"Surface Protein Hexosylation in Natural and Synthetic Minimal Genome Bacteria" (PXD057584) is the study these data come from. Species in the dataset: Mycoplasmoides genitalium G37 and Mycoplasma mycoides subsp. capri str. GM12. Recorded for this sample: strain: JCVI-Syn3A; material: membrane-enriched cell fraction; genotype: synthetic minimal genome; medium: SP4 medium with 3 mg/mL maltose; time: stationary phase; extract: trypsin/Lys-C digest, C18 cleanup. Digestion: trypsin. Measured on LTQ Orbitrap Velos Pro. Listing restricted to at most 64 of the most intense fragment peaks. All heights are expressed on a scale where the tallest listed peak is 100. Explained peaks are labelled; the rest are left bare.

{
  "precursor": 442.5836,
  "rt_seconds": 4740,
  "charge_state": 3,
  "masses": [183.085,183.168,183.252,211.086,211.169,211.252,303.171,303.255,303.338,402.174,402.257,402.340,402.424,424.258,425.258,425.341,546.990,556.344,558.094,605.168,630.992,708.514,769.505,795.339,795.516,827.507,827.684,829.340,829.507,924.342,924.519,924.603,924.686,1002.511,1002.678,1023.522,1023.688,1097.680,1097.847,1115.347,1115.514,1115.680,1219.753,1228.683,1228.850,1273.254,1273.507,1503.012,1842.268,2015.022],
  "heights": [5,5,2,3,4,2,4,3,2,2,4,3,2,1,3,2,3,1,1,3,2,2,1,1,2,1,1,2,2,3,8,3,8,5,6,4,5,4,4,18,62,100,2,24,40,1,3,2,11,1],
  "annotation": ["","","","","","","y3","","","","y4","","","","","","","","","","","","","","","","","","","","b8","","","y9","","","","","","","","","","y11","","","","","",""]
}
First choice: PLLRPMSEVAGR
Estimated probability: 65%
Neutral mass: 1324.729 Da